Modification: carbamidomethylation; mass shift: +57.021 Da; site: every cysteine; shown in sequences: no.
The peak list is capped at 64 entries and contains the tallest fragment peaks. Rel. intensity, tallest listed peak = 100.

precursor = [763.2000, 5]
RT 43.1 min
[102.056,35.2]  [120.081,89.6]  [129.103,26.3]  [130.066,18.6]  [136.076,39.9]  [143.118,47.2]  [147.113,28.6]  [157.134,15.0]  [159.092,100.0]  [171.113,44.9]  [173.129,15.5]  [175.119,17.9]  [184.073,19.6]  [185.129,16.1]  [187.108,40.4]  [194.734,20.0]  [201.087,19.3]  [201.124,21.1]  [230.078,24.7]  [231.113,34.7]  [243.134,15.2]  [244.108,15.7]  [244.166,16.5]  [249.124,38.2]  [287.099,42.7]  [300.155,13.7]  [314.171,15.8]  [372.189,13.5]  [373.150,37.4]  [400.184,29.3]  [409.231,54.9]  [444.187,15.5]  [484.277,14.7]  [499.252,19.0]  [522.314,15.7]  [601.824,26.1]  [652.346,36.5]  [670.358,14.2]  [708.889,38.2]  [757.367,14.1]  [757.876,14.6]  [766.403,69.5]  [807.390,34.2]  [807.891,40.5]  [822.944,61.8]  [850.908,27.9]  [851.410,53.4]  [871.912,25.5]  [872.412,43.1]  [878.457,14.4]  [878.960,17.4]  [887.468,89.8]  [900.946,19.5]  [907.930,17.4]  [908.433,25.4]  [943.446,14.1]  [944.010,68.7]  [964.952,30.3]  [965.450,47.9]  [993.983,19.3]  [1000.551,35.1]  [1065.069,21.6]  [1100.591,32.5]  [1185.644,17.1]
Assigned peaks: [(102.06, "E immonium"), (143.12, "int GL-CO"), (157.13, "int LA-CO"), (159.09, "W immonium"), (171.11, "int GL"), (173.13, "int SL-CO"), (175.12, "y1"), (185.13, "int LA"), (201.09, "int AE"), (201.12, "int SL"), (230.08, "b2"), (243.13, "int IE"), (244.11, "int WG"), (287.10, "b3"), (300.16, "int GIE"), (314.17, "int LAE"), (372.19, "a4"), (400.18, "b4"), (409.23, "y3"), (499.25, "b5"), (522.31, "y4"), (601.82, "y10++"), (652.35, "y11++"), (708.89, "y12++"), (766.40, "y13++"), (822.94, "y14++"), (878.46, "y15-H2O++"), (878.96, "y15-NH3++"), (887.47, "y15++"), (944.01, "y16++"), (1000.55, "y17++"), (1065.07, "y18++"), (1100.59, "y19++"), (1185.64, "y21++")]
Possible sequences:
  DNGLVGIEEQSLWGLAELLELDLTSNQLTHLPHR at M+1 (85%)
  another sequence or form (15%)
PTMs: none; Formula: C168H268N46O55; Explained intensity: 56%; Bond coverage: 18 of 33; Protein match: Insulin-like growth factor-binding protein complex acid labile subunit (IGFALS, P35858); Neutral mass: 3810.964 Da (M+1 peak); Residues whose order the peaks leave open: D1-N2, G6-W13, G14-L15, S25-H30, P32-H33

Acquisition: The sample was taken from Homo sapiens. Recorded for this sample: material: blood plasma; clinical group: obesity; extract: undepleted plasma digest. Digestion: trypsin. The method of fragmentation was HCD.